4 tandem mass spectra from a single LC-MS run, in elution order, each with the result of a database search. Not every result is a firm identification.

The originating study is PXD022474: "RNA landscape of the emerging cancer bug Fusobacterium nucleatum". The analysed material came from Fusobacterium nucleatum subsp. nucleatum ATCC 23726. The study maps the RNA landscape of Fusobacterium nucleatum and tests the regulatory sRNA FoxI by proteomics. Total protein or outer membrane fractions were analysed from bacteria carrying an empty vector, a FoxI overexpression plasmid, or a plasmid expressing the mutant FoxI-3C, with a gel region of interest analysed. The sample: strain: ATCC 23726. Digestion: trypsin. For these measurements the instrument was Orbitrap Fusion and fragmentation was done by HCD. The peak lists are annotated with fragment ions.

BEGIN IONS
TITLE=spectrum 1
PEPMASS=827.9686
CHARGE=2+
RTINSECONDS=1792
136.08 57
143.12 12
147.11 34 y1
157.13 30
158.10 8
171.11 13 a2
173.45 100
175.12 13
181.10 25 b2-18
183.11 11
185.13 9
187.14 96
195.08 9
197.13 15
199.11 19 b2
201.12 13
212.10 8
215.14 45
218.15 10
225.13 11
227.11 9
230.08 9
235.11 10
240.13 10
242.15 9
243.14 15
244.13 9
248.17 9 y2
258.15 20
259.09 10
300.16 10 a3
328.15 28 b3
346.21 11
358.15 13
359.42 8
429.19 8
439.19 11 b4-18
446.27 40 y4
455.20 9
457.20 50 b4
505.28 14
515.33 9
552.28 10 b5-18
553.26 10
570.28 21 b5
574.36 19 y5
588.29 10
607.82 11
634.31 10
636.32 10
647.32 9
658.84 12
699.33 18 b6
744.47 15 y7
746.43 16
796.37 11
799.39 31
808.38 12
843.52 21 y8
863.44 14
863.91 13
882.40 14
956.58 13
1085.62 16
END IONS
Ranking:
#1 [Acetyl]-VGEEIEIVGIKPTTK, probability 0.90
Cleavages seen: 11 of 14
Neutral mass: 1653.923 Da

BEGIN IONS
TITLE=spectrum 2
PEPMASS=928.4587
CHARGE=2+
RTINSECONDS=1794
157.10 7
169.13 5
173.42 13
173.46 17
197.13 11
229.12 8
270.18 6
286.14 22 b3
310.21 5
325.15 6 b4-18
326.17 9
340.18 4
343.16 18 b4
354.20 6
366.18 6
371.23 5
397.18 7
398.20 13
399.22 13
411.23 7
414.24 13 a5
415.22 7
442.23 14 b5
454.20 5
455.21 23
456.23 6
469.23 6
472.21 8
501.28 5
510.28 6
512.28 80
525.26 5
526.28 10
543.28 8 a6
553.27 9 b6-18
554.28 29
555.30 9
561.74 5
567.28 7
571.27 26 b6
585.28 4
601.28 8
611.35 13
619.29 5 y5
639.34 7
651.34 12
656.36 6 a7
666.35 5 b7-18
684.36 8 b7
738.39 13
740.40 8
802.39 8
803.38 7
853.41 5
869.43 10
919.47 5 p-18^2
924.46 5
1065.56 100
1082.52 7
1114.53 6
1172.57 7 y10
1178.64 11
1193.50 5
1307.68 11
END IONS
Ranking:
#1 GDLGVEIPVEEVP[Oxidation]C[Carbamidomethyl]AQK, probability 0.25
Neutral mass: 1854.903 Da

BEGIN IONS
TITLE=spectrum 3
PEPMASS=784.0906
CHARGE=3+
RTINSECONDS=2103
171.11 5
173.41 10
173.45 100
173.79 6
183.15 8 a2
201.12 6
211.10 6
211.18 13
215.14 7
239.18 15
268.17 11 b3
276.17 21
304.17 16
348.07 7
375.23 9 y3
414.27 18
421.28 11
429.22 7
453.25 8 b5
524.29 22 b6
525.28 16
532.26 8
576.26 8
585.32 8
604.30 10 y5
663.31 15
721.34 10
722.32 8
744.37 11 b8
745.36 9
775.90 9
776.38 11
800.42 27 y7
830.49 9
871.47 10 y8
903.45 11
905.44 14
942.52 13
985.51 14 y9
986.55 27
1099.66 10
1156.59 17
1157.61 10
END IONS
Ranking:
#1 [Delta:H(2)C(2)]-LAGANAYGPIIQGLNAPVNDLSR, probability 0.40
Neutral mass: 2349.250 Da

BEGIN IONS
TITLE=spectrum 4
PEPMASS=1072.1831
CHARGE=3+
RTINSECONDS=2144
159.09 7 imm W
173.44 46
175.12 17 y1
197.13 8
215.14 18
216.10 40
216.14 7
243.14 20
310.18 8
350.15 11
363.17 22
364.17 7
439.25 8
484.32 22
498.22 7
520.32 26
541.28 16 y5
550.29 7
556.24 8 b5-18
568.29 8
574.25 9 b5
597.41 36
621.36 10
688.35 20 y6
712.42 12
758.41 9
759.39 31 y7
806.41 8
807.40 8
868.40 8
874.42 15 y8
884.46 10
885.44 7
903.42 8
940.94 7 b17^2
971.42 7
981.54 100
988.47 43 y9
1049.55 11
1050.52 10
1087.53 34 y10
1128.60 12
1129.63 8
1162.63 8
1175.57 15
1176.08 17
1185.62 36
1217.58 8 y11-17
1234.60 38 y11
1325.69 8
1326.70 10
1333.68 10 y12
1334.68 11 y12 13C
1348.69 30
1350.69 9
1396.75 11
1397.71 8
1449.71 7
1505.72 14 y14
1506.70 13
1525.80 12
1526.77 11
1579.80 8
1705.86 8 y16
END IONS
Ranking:
#1 ESKNDSELGKYWASLGDVFVNDAFGTAHR at M+1, probability 0.90
Cleavages seen: 12 of 28
Neutral mass: 3213.527 Da (M+1 peak)